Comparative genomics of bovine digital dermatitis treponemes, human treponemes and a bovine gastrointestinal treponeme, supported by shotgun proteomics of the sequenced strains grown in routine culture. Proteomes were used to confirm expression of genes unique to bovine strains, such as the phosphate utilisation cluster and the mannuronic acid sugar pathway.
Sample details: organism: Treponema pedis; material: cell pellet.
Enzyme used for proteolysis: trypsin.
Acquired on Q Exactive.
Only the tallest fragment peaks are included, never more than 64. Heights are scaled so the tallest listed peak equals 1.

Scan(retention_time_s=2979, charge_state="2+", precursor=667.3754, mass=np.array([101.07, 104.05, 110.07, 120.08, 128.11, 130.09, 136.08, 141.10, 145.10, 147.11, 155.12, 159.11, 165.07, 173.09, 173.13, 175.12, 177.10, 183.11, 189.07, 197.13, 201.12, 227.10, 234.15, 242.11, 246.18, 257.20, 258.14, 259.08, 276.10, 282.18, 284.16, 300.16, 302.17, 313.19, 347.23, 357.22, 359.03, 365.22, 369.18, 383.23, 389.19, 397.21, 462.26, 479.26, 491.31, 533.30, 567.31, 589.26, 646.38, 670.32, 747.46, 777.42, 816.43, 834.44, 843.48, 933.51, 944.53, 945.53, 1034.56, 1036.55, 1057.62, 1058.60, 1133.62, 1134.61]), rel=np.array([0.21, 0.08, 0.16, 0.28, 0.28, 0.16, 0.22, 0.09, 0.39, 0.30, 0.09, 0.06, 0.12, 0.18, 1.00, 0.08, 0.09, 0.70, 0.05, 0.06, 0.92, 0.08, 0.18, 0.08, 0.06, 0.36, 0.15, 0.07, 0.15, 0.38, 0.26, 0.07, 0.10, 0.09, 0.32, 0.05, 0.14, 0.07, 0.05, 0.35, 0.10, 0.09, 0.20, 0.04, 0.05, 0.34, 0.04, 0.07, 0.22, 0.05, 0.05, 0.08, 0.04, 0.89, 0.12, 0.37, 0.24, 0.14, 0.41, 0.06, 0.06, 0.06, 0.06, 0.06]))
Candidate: VTVTVGMIADTVK
Probability: 0.99
Modifications: none; Formula: C58H104N14O19S; Calculated mass: 1332.7323 Da; Matched intensity: 62%; Cleavages seen: 11 of 12; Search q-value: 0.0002; Protein: Zinc ABC transporter periplasmic zinc-binding protein (troA, S6A9A4)
Marked peaks:
mz,ion
104.05,Imm-M
130.09,y1-NH3
147.11,y1
173.13,a2
183.11,b2-H2O
189.07,GM internal
201.12,b2
246.18,y2
258.14,TVG internal
282.18,b3-H2O
284.16,TVT-H2O internal
300.16,IAD internal
302.17,TVT internal
347.23,y3
357.22,VTVG internal
383.23,b4-H2O
389.19,TVGM internal
462.26,y4
533.30,y5
567.31,y11²⁺
646.38,y6
777.42,y7
816.43,y8-H2O
834.44,y8
933.51,y9
1034.56,y10
1133.62,y11